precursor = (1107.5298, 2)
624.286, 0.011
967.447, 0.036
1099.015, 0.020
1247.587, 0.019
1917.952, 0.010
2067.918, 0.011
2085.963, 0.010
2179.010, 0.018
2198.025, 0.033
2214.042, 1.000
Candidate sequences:
1. C[Carbamidomethyl]HGGIVLTASHNPPEYNGYK: 60%
2. another sequence or form: 40%
Neutral mass: 2213.045 Da
Labelled peaks:
  624.286 b6
  967.447 y8
  1099.015 parent-NH3 2+
  1247.587 b12
  2067.918 b19
  2214.042 parent

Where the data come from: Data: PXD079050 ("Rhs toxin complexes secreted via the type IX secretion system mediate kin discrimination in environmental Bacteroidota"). The material is from Chryseobacterium nematophagum. The digest was prepared with trypsin. Run on timsTOF HT.